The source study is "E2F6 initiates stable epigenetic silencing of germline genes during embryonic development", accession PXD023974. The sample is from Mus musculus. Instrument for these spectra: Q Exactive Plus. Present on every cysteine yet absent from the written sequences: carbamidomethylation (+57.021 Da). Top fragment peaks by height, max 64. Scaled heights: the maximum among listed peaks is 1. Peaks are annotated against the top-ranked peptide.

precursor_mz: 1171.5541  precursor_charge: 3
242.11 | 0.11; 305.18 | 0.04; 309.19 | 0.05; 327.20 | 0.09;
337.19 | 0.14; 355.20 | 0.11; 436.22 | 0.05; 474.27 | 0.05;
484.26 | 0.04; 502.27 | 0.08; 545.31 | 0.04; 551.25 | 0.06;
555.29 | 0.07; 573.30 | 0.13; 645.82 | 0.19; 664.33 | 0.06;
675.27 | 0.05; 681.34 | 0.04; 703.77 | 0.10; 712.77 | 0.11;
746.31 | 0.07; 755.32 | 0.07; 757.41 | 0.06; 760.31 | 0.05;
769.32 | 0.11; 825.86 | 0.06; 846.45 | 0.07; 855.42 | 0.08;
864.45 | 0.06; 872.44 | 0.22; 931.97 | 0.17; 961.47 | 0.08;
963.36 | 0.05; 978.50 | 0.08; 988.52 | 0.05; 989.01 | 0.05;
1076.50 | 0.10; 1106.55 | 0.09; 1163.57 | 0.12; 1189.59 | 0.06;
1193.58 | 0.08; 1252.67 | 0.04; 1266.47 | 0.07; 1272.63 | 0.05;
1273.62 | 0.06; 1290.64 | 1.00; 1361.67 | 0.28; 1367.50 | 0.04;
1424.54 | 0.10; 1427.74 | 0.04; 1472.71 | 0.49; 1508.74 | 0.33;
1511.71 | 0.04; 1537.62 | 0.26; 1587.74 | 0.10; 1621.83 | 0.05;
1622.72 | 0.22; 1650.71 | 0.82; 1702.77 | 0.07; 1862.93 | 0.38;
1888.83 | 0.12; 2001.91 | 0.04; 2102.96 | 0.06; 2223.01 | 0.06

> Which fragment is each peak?
305.18: y3+ +ASK | 436.22: y4+ +M | 551.25: y5+ +D | 664.33: y6+ +L | 864.45: y8+ +SL | 978.50: y9+ +N | 1106.55: y11+ +GA | 1193.58: y12+ +S | 1290.64: y13+ +P | 645.82: y13++ | 1361.67: y14+ +A | 681.34: y14++ | 1508.74: y15+ +F | 1621.83: y16+ +I | 1862.93: y19+ +PGS | 931.97: y19++ | 988.52: y20++ +L | 746.31: b6+ | 963.36: b8+ +GC | 1266.47: b11+ +SSE | 1367.50: b12+ +T | 1424.54: b13+ +G | 712.77: b13++ | 1537.62: b14+ +L | 769.32: b14++ | 1650.71: b15+ +L | 825.86: b15++ | 1076.50: b20++ | 2223.01: b21+ +A | 961.47: y9-NH3+ | 1272.63: y13-H2O+ | 1273.62: y13-NH3+ | 703.77: b13-H2O++ | 760.31: b14-H2O++ | 1622.72: a15+ | 242.11: internal PGS | 355.20: internal LPGS | 502.27: internal PGSIF | 573.30: internal PGSIFA | 989.01: y20++ iso1

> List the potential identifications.
MEEREAGCSSETGLLPGSIFAPSGANSLLDMASK
Match probability: 0.99

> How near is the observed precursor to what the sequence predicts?
Calculation gives m/z 1171.5496, hence an error of +3.9 ppm.